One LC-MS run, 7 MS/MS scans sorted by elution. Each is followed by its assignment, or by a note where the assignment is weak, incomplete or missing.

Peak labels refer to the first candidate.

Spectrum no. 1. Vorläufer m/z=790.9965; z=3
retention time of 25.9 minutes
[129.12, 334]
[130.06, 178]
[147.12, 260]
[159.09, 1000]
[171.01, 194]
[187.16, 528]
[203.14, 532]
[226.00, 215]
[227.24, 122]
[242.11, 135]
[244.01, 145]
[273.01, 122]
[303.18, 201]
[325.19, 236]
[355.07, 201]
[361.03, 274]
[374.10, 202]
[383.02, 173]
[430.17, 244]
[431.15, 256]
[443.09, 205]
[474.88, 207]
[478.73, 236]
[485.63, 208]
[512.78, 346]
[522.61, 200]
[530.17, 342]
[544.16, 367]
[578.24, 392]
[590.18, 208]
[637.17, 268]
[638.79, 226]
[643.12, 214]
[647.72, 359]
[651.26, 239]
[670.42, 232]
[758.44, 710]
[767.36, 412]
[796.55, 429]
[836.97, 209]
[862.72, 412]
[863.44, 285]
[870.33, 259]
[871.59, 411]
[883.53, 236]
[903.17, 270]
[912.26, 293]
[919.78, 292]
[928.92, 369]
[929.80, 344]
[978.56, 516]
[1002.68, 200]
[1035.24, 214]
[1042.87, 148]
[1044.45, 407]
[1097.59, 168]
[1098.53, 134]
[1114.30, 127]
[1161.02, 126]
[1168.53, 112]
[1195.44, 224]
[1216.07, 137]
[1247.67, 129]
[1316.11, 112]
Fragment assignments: no assignments
Possible peptides: unassigned

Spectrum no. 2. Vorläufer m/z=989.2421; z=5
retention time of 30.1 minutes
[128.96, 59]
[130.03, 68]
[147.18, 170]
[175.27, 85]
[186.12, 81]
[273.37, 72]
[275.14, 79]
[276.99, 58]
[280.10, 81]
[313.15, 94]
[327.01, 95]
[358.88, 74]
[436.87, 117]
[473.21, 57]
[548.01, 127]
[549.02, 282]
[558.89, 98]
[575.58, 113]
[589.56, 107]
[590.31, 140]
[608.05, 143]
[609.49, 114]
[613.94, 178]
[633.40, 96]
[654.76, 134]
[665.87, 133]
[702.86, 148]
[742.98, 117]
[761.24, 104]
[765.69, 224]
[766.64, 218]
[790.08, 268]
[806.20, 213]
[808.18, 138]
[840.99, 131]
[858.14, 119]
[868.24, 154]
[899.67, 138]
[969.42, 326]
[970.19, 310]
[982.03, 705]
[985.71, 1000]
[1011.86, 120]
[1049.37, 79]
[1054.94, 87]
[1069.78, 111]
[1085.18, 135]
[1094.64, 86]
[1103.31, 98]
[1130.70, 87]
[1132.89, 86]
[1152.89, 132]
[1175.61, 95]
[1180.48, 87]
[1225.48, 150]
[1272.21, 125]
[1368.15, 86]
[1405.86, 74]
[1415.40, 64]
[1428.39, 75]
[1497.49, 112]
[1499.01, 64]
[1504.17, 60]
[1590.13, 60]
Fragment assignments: no assignments
Possible peptides: none found

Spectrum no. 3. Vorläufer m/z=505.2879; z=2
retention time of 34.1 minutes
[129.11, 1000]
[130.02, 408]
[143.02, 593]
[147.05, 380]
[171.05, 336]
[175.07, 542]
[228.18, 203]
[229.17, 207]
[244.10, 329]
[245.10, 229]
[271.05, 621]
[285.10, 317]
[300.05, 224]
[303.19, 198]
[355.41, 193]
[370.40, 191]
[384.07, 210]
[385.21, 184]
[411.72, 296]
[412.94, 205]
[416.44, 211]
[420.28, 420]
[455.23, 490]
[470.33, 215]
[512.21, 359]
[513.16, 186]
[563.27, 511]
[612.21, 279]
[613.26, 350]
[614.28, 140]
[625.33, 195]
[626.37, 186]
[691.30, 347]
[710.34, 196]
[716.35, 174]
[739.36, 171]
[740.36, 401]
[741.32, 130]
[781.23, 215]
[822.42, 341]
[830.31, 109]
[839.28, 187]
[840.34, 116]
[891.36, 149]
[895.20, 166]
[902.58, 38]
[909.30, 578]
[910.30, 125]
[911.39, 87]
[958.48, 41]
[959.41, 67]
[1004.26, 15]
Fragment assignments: no assignments
Possible peptides: not identified

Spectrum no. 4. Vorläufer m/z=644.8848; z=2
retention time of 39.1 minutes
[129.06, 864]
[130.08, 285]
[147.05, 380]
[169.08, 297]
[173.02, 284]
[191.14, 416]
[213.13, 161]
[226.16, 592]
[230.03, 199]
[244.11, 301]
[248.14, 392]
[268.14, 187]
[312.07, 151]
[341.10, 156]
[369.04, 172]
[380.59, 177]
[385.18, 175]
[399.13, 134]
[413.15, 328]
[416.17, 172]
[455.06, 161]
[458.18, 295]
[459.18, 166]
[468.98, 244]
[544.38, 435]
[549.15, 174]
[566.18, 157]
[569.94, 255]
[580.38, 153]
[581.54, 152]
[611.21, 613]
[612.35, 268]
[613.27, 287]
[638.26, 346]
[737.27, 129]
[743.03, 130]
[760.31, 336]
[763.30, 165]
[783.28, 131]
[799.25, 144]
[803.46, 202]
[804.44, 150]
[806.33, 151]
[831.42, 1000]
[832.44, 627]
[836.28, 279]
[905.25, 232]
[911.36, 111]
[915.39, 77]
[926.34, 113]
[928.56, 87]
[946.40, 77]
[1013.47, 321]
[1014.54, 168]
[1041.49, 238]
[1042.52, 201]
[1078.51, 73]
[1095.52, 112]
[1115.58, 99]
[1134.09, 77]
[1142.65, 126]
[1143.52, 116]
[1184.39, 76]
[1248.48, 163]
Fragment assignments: y1 = 147.05, y2 = 248.14, y4 = 458.18, b3 = 385.18, b6 = 760.31, b7 = 831.42, b7²⁺ = 416.17, b8 = 928.56, b9 = 1041.49, b10 = 1142.65, y2-H2O = 230.03, y10-NH3 = 1115.58, b2-H2O = 268.14, b8-NH3 = 911.36, a1 = 129.06, b7 M+1 = 832.44, b9 M+1 = 1042.52
Possible peptides: {"REVIVYAPLTK": "80%"}

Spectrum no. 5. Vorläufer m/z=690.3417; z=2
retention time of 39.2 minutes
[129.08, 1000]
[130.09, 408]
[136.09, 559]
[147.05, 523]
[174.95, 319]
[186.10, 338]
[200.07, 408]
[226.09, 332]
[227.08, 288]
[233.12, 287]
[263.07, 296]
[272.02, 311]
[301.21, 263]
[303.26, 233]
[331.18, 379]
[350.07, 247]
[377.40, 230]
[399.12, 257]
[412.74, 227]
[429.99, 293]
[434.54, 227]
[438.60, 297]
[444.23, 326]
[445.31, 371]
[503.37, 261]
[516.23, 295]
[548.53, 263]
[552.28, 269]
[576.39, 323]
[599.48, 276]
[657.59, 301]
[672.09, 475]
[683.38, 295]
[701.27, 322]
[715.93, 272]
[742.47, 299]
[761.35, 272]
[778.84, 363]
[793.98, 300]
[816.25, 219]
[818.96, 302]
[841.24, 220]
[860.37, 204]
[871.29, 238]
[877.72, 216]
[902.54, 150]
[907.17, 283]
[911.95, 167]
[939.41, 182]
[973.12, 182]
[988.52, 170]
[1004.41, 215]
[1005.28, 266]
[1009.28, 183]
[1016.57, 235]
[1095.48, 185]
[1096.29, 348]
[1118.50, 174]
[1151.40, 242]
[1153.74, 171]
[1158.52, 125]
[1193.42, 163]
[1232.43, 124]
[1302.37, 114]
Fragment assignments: no assignments
Possible peptides: unassigned

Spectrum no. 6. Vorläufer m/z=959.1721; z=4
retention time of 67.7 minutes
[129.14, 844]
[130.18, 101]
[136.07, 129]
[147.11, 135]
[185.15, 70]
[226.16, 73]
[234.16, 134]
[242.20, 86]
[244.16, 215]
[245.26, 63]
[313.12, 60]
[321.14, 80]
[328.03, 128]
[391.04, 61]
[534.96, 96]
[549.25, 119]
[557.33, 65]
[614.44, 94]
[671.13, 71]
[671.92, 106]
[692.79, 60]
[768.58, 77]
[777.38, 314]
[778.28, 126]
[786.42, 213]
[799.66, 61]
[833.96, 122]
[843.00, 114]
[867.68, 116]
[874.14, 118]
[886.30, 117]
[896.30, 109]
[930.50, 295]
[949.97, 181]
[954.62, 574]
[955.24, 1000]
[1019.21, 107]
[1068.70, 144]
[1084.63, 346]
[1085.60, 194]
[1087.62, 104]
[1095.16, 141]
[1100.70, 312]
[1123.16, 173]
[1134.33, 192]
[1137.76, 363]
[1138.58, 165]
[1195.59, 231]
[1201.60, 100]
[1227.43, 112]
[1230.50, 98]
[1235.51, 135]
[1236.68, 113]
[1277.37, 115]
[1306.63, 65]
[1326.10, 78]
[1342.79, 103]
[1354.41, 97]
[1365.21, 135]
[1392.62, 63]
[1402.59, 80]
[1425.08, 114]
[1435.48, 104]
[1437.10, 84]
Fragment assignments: no assignments
Possible peptides: unknown

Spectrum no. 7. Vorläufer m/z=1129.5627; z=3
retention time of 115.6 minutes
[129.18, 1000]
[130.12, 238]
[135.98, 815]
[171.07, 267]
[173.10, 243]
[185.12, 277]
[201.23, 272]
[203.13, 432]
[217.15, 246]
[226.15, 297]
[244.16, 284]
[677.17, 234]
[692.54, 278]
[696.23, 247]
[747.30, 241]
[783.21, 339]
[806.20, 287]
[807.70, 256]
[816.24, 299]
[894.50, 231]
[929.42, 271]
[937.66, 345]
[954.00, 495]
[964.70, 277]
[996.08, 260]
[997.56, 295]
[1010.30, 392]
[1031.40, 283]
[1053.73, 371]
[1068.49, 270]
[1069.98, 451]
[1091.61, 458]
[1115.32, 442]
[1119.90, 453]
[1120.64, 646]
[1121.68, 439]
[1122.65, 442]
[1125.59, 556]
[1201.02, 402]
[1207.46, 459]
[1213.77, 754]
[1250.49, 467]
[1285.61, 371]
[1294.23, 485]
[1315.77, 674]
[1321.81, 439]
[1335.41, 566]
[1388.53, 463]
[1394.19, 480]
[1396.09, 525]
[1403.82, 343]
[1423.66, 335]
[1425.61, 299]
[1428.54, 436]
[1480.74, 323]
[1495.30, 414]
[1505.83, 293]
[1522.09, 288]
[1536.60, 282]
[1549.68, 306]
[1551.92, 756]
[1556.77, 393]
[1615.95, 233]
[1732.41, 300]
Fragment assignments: no assignments
Possible peptides: not identified

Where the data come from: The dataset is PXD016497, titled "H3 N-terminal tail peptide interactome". In terms of species, the sample is from Xenopus laevis. Experimental condition: material: egg extract; extract: biotinylated H3.3 N-terminal tail peptide pull-down, streptavidin beads. The proteins underwent trypsin digestion. Instrument: Orbitrap Fusion, HCD. Fragment tolerance: 0.5 m/z.